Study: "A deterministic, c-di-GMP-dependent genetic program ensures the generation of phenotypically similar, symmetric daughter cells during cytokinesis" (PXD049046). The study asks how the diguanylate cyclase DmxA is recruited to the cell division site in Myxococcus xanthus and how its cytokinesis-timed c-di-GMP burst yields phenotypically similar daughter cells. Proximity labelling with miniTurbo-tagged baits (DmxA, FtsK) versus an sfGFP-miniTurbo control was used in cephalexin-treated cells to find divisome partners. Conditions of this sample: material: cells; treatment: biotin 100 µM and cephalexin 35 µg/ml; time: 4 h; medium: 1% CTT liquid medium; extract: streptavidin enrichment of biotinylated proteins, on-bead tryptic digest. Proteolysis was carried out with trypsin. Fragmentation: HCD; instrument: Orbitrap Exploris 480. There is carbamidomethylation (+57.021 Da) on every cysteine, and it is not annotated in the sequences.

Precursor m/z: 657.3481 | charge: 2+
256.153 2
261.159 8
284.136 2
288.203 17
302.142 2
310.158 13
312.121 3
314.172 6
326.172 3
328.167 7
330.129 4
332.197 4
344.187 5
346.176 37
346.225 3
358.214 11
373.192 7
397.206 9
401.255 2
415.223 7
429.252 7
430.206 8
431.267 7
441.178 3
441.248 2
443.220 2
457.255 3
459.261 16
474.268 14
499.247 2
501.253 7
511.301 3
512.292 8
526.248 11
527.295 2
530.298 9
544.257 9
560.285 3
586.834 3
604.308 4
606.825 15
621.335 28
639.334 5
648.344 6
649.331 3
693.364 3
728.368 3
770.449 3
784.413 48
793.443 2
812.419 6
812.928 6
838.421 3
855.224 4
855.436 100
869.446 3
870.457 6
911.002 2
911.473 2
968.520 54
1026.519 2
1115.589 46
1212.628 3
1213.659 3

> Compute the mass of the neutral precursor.
A neutral mass of 1312.682 Da follows from (m/z − 1.00728) × 2.

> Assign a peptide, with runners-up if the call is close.
- TPFLAYFGELR (confidence 0.99)

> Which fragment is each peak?
  288.203 y2
  474.268 y4
  621.335 y5
  855.436 y7
  968.520 y8
  1115.589 y9
  606.825 y10²⁺
  346.176 b3
  459.261 b4
  530.298 b5
  693.364 b6
  604.308 y5-NH3
  328.167 b3-H2O
  441.248 b4-H2O
  512.292 b5-H2O
  431.267 a4
  648.344 prec-H2O²⁺
  261.159 FL internal
  332.197 FLA internal
  358.214 PFL internal
  429.252 PFLA internal